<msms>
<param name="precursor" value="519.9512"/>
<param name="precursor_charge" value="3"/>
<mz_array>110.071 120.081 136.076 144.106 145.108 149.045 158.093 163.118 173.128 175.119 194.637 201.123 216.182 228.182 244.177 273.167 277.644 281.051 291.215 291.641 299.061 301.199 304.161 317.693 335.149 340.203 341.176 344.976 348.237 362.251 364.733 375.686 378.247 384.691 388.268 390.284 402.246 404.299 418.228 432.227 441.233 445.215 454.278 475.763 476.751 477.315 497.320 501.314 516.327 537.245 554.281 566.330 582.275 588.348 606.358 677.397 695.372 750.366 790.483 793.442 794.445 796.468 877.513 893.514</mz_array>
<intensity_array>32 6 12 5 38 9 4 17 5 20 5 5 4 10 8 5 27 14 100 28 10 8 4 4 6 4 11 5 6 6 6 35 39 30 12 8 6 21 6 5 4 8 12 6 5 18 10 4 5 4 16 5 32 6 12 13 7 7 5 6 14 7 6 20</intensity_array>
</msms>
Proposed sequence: [iTRAQ4plex]-QDGHVSLAEVSK[iTRAQ4plex]
ID confidence: confident
Chemical formula: C61[13C]6H112N18[15N]2O22
Calculated monoisotopic mass: 1556.8402 Da
Precursor error: -5.4 ppm
Source protein: Calmin (Clmn, Q8C5W0)
Location: 463-474
Neutral mass: 1556.832 Da
Residues whose order the peaks leave open: D2-G3
Peak labels: y1 291.22, y2 378.25, cleaved tag 145.11, b6-H2O^2+ 375.69, b4 582.28, H immonium 110.07, b6^2+ 384.69, b4^2+ 291.64, y3 477.32, a4 554.28, y5 677.40, y4 606.36, b5^2+ 341.18, b3 445.22, b6-H2O 750.37, y4-H2O 588.35, y7 877.51, y6 790.48, int(SL) 201.12, b8^2+ 476.75, b1 273.17, b7-H2O^2+ 432.23, int(SL-CO) 173.13, b7^2+ 441.23

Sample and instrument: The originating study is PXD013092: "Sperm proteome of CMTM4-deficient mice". Taxonomy: Mus musculus. Proteolysis: trypsin. MS/MS acquired on Q Exactive.